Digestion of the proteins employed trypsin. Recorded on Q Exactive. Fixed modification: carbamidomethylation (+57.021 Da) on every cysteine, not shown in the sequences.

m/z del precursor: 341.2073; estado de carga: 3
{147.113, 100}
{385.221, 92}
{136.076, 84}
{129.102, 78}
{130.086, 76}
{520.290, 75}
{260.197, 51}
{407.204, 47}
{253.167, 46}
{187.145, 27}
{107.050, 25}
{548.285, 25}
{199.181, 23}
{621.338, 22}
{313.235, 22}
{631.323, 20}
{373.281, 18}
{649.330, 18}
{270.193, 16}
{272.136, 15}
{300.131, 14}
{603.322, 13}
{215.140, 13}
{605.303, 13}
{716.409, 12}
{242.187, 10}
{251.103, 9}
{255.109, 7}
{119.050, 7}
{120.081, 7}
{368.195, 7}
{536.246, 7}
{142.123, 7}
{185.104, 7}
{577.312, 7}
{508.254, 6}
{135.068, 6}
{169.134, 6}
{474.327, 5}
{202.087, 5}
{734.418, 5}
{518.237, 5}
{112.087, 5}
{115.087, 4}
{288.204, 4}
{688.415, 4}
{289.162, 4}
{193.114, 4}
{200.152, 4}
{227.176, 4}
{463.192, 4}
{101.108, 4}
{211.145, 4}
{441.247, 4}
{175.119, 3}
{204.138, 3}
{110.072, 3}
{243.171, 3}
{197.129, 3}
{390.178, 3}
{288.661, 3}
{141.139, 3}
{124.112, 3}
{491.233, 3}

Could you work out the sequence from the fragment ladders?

The precursor's neutral mass is 1020.600 Da, given m/z 341.2073 and charge 3+.

y ladder (C-terminus first), start = water + proton (19.018):
y1 147.113: +128.095 = K
y2 260.197: +113.084 = L/I
y3 373.281: +113.084 = L/I
y4 474.327: +101.046 = T
Remainder from the last y ion to MH+: 547.28 = a stretch that the mass alone does not identify

For the b series, read from the N-terminus and start from a proton (1.007):
b2 270.193: +269.186 = maybe L/I + R; order not shown
b3 385.221: +115.028 = D
b4 548.285: +163.064 = Y
b5 649.330: +101.045 = T
Last b ion to MH+ minus water: 354.27 = a stretch that the mass alone does not identify

From these steps alone: [269.186 Da]DYTLLK. Read L as L or I.

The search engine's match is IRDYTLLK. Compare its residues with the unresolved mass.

IR accounts for the 269.186 gap (calc. 269.185).
Calculated mass 1020.597 Da; observed 1020.600 Da.

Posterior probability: 99%
Fragment assignments:
- 147.113: y1 +K
- 260.197: y2 +L
- 373.281: y3 +L
- 187.145: y3^2
- 474.327: y4 +T
- 270.193: b2 +IR
- 385.221: b3 +D
- 193.114: b3^2
- 548.285: b4 +Y
- 649.330: b5 +T
- 129.102: y1-H2O
- 130.086: y1-NH3
- 242.187: y2-H2O
- 243.171: y2-NH3
- 253.167: b2-NH3
- 368.195: b3-NH3
- 631.323: b5-H2O
- 520.290: a4
- 621.338: a5
- 197.129: int TL-H2O
- 199.181: int LL-CO
- 215.140: int TL
- 227.176: int LL
- 272.136: int RD
- 536.246: int RDYT
- 101.108: Imm-K
- 112.087: Imm-R-NH3
- 136.076: Imm-Y